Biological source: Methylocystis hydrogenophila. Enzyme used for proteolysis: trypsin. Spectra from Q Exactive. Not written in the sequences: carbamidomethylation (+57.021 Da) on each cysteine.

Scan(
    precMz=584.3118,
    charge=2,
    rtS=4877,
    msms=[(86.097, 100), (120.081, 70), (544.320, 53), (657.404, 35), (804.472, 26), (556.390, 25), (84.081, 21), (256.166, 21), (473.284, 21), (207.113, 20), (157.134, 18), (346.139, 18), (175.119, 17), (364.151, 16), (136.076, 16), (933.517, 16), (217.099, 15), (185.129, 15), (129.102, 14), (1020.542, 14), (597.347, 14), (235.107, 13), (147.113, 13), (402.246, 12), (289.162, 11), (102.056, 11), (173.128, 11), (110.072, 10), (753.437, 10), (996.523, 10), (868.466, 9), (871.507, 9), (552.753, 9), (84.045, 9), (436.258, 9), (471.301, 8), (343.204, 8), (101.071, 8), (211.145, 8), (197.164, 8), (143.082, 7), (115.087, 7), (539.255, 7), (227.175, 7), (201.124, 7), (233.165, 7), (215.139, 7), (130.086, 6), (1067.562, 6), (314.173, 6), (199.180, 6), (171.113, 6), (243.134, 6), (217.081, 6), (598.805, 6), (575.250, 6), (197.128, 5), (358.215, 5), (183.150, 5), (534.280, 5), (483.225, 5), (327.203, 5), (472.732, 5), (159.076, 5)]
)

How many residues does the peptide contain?
Residue count: 11.

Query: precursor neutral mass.
That works out to 1166.609 Da: (m/z − 1.00728) × 2.

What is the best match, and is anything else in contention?
FSEFLAAIGGR (confidence 99%)

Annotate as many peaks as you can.
ion	m/z
E-H2O immonium	84.045
L/I immonium	86.097
E immonium	102.056
F immonium	120.081
int. LA-CO	157.134
int. IG	171.113
y1	175.119
int. LA	185.129
a2	207.113
int. SE	217.081
b2-H2O	217.099
b2	235.107
y3	289.162
b3-H2O	346.139
b3	364.151
y4	402.246
y5	473.284
y6	544.320
y7	657.404
y8	804.472
y9	933.517
y10	1020.542
Apparently also in the isolation window: AALLAIEAGADGVTAHLR/3 at m/z 583.66, with b2 143.082, b3 256.166, y5 597.347, y7 753.437, y8 868.466, y10 996.523, y11 1067.562